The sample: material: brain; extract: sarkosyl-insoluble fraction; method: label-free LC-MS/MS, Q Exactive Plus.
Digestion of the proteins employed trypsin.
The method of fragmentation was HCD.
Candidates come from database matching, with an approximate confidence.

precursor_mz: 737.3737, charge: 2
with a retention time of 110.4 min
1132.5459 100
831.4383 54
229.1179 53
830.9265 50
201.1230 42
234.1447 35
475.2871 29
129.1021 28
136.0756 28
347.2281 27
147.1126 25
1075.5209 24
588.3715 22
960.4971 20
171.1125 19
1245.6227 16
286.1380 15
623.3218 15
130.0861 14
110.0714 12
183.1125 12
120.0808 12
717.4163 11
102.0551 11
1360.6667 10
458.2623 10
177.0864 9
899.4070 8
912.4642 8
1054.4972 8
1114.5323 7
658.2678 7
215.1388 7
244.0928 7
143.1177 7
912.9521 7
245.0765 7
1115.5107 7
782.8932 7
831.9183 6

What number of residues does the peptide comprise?
It has 13 residues.

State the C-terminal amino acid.
Lysine, i.e. K.

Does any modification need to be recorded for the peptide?
No reportable modification.

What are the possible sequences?
LDIGDENEIQLSK (0.99)

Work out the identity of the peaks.
147.1126 [y1+], 234.1447 [y2+], 347.2281 [y3+], 475.2871 [y4+], 588.3715 [y5+], 717.4163 [y6+], 960.4971 [y8+], 1075.5209 [y9+], 1132.5459 [y10+], 1245.6227 [y11+], 623.3218 [y11++], 1360.6667 [y12+], 229.1179 [b2+], 129.1021 [y1-H2O+], 130.0861 [y1-NH3+], 458.2623 [y4-NH3+], 1114.5323 [y10-H2O+], 1115.5107 [y10-NH3+], 201.1230 [a2+], 143.1177 [int. IG-CO], 171.1125 [int. IG], 244.0928 [int. EN], 245.0765 [int. DE], 286.1380 [int. DIG], 102.0551 [Imm-E]

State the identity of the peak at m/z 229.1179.
The peak at m/z 229.1179 is the ion b2+, which here means the first 2 residues (LD), charge 1+.